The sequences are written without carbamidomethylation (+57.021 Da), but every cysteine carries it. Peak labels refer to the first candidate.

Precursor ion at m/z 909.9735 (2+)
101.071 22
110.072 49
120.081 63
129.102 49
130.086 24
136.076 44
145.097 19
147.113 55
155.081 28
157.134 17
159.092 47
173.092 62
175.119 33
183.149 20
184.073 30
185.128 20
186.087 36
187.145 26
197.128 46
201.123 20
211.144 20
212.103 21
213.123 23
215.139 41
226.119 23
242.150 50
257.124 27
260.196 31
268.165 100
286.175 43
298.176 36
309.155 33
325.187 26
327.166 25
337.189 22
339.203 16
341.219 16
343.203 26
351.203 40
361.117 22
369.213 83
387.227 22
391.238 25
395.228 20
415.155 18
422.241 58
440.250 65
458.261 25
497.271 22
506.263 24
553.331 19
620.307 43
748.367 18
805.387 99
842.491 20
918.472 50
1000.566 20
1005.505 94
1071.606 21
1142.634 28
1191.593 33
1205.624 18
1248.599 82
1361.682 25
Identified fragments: 101.071 imm(Q), 129.102 y1-H2O, 130.086 y1-NH3, 145.097 a2, 147.113 y1, 155.081 b2-H2O, 157.134 internal AL-CO, 159.092 imm(W), 173.092 b2, 185.128 internal AL, 186.087 internal GQ, 187.145 internal TL-CO, 197.128 internal TL-H2O, 201.123 internal SL, 215.139 internal TL, 242.150 internal ALG, 260.196 y2, 268.165 b3-H2O, 286.175 b3, 361.117 internal NDM, 369.213 b4-H2O, 387.227 b4, 391.238 y3, 415.155 internal GQND, 440.250 b5-H2O, 458.261 b5, 506.263 y4, 553.331 b6-H2O, 620.307 y5, 748.367 y6, 805.387 y7, 918.472 y8, 1005.505 y9, 1191.593 y10, 1248.599 y11, 1361.682 y12
First choice: ATLTALGWSLGQNDMLK
P(correct): 99%
Modified residues: none
Theoretical neutral mass: 1817.9346 Da
Precursor mass error: -1.2 ppm
Share of listed intensity explained: 65%
Bonds covered: 15 of 16
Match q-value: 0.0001
Taxon: Neurospora crassa

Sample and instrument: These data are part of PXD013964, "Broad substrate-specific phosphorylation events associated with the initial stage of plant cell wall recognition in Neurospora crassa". The biological material was derived from Neurospora crassa. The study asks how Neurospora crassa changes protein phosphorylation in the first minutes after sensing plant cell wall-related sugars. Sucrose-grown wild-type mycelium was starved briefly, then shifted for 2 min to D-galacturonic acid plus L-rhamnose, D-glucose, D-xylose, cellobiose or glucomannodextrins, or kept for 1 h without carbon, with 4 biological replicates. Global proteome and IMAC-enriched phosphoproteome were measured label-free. The sample: strain: FGSC 2489; genotype: wild type; medium: Vogel's salts, pre-grown on 2% sucrose; treatment: glucomannodextrins; dose: 2 mM; time: 2 minute. Digested with trypsin. Instrument for these spectra: Q Exactive.